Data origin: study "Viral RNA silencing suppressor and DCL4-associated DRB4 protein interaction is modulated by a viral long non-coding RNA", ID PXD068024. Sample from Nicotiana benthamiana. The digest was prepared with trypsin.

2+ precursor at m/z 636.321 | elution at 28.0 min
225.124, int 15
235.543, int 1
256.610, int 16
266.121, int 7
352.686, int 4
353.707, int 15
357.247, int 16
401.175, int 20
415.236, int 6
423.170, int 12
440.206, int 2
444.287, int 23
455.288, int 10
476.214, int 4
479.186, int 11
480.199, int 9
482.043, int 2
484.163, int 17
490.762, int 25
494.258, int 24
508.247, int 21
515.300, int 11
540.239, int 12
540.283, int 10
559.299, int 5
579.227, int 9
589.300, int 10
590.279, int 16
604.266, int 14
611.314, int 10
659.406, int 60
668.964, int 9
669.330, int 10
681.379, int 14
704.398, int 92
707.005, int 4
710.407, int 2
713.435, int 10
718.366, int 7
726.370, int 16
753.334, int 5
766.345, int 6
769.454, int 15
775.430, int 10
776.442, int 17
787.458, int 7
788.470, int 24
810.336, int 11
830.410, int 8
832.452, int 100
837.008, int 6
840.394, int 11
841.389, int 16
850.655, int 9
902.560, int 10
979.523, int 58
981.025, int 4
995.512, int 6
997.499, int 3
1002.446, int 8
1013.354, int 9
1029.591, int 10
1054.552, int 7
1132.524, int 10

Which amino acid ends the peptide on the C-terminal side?
K = lysine.

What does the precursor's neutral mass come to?
1270.627 Da, calculated as (m/z − 1.00728) × 2.

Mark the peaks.
y3	357.247
y4	444.287
b4-H2O	479.186
y6	704.398
y7	775.430
b7-H2O	810.336
y8	832.452
y9	979.523

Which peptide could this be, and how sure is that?
EYFGAPYSLPK
Confidence: almost certain